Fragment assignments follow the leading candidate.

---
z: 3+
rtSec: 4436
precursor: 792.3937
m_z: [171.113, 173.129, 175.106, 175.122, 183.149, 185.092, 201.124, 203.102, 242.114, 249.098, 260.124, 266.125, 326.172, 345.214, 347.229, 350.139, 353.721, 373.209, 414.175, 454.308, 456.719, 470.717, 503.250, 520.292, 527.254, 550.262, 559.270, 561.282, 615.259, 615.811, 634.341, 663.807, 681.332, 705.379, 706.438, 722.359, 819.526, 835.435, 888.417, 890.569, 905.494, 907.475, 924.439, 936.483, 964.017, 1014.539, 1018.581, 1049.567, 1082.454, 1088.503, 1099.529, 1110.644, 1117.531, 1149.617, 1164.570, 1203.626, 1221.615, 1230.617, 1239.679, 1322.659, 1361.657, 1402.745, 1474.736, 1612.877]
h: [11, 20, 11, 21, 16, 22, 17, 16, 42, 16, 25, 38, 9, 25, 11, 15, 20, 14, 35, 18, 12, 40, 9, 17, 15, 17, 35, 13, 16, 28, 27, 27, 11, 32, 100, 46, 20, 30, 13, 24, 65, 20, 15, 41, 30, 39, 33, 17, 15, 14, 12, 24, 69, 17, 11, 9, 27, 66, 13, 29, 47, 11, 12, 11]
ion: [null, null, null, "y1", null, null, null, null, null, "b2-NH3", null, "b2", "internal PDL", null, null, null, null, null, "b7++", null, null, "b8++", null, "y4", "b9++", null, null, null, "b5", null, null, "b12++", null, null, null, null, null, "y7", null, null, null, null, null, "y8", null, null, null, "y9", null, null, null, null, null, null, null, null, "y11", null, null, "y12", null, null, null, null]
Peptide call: HQPDHPDLLTGDLTLSDIMTR
Probability correct: 99%
Elemental formula: C101H163N29O35S | Theoretical neutral mass: 2374.1587 Da | Observed mass: 2374.159 Da | Order not shown by the fragments: H1-Q2, P3-H5, P6-D7, G11-D12, L15-D17, I18-T20

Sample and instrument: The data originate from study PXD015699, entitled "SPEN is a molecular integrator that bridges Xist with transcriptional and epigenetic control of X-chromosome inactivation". The sample under study is from Mus musculus. Sample conditions: material: nuclear extract; extract: GFP-trap immunoprecipitate. For digestion, trypsin was used. Instrument and fragmentation method: Q Exactive HF-X, HCD.